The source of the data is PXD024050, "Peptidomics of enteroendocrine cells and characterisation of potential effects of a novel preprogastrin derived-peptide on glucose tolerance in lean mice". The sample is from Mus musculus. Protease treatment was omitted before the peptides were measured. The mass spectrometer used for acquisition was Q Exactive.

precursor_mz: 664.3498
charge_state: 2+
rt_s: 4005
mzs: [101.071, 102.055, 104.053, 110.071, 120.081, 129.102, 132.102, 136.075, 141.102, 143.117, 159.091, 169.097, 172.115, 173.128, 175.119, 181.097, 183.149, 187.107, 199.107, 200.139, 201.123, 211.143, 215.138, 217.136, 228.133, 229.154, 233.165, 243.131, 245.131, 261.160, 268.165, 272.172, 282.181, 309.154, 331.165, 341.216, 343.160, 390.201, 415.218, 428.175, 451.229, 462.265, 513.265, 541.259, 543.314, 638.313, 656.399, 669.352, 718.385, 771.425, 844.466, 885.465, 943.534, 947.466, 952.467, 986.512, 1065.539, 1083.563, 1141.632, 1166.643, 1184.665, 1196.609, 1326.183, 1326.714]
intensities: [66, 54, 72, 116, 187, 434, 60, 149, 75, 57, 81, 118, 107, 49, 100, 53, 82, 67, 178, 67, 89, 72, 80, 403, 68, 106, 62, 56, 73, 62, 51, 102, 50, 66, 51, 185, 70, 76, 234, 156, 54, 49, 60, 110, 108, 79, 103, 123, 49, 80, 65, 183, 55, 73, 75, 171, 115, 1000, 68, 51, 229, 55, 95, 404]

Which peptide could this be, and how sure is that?
MIPTNDLKPGEL, probability 99%

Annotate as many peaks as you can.
132.102 [y1]; 415.218 [y4]; 543.314 [y5]; 656.399 [y6]; 771.425 [y7]; 885.465 [y8]; 986.512 [y9]; 1083.563 [y10]; 245.131 [b2]; 1196.609 [b11]; 243.131 [y2-H2O]; 217.136 [a2]; 343.160 [internal-NDL]; 428.175 [internal-PTND]; 541.259 [internal-PTNDL]; 669.352 [internal-PTNDLK]; 102.055 [imm E]; 104.053 [imm M]

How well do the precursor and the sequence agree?
Error in ppm: -0.2 (calculated m/z 664.3499).

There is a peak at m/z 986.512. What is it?
m/z 986.512 is assigned as y9, that is, the last 9 residues (TNDLKPGEL), charge 1+.

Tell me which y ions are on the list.
y1, y4, y5, y6, y7, y8, y9 and y10.

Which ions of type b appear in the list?
b2 and b11.